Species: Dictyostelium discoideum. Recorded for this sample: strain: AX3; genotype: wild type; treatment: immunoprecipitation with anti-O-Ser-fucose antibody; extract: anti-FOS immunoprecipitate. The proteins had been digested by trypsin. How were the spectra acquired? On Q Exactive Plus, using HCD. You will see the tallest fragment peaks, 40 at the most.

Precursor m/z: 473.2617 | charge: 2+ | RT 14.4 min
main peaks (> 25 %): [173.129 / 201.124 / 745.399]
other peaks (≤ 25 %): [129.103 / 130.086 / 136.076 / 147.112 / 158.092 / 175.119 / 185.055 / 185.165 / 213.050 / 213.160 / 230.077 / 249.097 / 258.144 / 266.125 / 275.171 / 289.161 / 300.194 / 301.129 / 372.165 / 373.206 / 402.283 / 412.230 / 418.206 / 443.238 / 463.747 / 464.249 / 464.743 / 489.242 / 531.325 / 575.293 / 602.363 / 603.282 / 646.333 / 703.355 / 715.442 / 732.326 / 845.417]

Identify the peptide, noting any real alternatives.
SIVAYHQK
Reliability: confident, 99%

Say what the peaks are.
129.103 y1-H2O; 130.086 y1-NH3; 136.076 immonium Y; 147.112 y1; 173.129 a2; 201.124 b2; 258.144 y2-NH3; 266.125 internal HQ; 275.171 y2; 300.194 b3; 301.129 internal YH; 372.165 internal AYH; 373.206 y6++; 412.230 y3; 464.743 parent-NH3++; 575.293 y4; 646.333 y5; 745.399 y6
Likely interfering peptide: VLENAEGGR, 2+, precursor 472.74. Ions: 175.119 y1; 213.160 b2; 289.161 y3; 418.206 y4; 489.242 y5; 603.282 y6; 732.326 y7; 845.417 y8